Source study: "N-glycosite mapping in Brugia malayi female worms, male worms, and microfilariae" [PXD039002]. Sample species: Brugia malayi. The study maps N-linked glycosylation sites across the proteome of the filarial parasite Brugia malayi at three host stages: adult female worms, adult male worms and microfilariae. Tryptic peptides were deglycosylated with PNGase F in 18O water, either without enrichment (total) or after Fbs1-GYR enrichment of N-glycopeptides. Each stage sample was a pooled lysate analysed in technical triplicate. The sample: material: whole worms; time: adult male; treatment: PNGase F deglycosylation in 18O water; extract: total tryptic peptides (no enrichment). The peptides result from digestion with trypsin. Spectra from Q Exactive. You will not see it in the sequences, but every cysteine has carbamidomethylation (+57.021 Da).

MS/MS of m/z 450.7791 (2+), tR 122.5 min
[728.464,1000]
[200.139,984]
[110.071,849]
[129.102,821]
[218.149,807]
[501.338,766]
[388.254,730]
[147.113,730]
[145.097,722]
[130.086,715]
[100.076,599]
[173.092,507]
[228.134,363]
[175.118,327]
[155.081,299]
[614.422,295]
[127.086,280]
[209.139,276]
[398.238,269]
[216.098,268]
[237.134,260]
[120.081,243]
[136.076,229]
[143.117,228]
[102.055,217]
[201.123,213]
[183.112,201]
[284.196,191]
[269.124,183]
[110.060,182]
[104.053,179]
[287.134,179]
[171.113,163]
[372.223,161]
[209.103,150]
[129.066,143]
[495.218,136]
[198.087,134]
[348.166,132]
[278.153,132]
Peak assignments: y1 (147.113), y2 (218.149), y4 (388.254), y5 (501.338), y6 (614.422), y7 (728.464), b2 (173.092), b3 (287.134), y1-H2O (129.102), y1-NH3 (130.086), y2-H2O (200.139), y2-NH3 (201.123), b2-H2O (155.081), b3-H2O (269.124), a2 (145.097), internal-IG-CO (143.117), internal-IG (171.113), internal-TN-H2O (198.087), internal-TN (216.098), internal-NI (228.134), internal-IIG (284.196), internal-NIIG (398.238)
Sequences that fit:
- ATNIIGIAK	0.99
Chemical formula: C40H73N11O12; Theoretical neutral mass: 899.5440 Da; Precursor error: -0.4 ppm; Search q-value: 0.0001